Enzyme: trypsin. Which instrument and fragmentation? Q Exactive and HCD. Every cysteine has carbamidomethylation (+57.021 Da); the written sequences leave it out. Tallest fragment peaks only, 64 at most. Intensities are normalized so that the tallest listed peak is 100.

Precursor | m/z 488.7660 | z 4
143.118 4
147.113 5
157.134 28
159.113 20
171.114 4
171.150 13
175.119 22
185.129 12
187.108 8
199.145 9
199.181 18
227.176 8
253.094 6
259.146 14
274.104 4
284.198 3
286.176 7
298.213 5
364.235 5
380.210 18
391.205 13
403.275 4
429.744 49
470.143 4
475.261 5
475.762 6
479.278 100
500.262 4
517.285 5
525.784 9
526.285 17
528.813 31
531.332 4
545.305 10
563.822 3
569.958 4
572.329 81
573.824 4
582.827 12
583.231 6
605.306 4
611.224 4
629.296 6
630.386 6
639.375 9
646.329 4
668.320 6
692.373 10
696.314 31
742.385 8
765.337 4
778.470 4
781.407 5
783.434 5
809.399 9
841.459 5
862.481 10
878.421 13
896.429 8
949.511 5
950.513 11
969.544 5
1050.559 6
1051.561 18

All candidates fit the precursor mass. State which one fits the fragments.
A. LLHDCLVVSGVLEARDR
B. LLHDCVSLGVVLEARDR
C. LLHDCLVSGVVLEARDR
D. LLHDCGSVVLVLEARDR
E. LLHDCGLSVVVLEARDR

E (LLHDCGLSVVVLEARDR).

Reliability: near certain
Fragment annotation: 479.278 y8++ | 572.329 y10++ | 429.744 y7++ | 696.314 b6 | 528.813 y9++ | 175.119 y1 | 159.113 internal-SV-CO | 380.210 y6++ | 199.181 a2 | 259.146 y4++ | 878.421 b8-H2O | 171.150 internal-VV-CO | 809.399 b7 | 199.145 internal-VV | 896.429 b8 | 227.176 b2 | 742.385 y6-NH3 | 187.108 internal-SV | 286.176 internal-SVV | 629.296 y5-NH3 | 668.320 a6 | 253.094 internal-HD | 517.285 y4 | 841.459 y7-NH3 | 364.235 b3 | 781.407 a7 | 298.213 internal-VVV | 470.143 internal-HDCG | 143.118 internal-GL-CO | 646.329 y5 | 171.114 internal-GL | 500.262 y4-NH3